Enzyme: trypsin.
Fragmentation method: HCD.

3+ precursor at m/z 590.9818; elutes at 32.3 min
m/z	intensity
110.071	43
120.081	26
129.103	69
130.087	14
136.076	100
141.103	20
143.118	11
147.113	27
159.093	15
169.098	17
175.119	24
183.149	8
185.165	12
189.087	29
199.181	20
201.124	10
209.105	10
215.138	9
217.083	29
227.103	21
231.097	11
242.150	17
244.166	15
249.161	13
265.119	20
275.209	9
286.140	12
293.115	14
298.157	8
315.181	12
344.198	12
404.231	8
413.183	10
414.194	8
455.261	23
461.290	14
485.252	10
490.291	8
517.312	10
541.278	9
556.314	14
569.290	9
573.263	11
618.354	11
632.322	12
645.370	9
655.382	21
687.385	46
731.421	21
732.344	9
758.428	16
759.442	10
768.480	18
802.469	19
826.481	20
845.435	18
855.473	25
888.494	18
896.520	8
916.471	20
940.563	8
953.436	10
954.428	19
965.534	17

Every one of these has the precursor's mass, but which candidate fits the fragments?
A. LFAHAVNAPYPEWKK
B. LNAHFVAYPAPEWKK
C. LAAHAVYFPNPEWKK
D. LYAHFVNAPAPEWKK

LYAHFVNAPAPEWKK, candidate D. Matched b and y ions: 5 for A, 8 for B, 5 for C and 11 for D.

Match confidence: confident
Annotated peaks: y1 = 147.113; y2 = 275.209; y3 = 461.290; y5 = 687.385; y5++ = 344.198; y6 = 758.428; y7 = 855.473; b4 = 485.252; b5 = 632.322; b7 = 845.435; b8 = 916.471; y1-H2O = 129.103; y1-NH3 = 130.087; a2 = 249.161; internal PEW = 413.183; internal PEWK = 541.278; Imm-H = 110.071; Imm-F = 120.081; Imm-Y = 136.076; Imm-W = 159.093